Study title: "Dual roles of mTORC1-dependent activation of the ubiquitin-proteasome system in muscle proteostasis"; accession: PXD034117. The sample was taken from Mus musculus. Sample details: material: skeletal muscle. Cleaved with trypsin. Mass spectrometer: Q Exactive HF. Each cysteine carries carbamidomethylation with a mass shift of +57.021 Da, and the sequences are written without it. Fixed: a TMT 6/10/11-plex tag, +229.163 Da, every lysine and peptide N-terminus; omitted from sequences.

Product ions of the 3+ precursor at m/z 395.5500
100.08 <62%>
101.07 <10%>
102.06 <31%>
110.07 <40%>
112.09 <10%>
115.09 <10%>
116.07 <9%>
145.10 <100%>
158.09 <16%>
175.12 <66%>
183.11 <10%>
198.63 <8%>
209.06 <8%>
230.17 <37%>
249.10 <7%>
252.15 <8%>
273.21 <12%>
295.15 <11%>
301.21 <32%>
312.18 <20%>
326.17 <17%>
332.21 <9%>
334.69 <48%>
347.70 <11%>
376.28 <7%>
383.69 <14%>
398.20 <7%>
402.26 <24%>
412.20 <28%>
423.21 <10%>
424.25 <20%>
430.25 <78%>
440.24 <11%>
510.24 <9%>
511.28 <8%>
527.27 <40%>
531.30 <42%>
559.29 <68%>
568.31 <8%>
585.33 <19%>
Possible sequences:
1. AEEVSQHR	90%
Modified residues: only the fixed ones
Calculated monoisotopic mass: 1183.6148 Da
Bond coverage: 7 of 7
Taxon: Mus musculus
Neutral mass: 1183.628 Da
Order not fixed by the main ion series: none
Interpreted peaks:
* 430.25 = b2
* 559.29 = b3
* 175.12 = y1
* 531.30 = a3
* 110.07 = imm H
* 527.27 = y4
* 230.17 = cleaved tag
* 301.21 = b1
* 102.06 = imm E
* 402.26 = a2
* 312.18 = y2
* 158.09 = y1-NH3
* 273.21 = a1
* 295.15 = y2-NH3
* 440.24 = y3
* 423.21 = y3-NH3
* 101.07 = imm Q
* 112.09 = imm R-NH3
* 510.24 = y4-NH3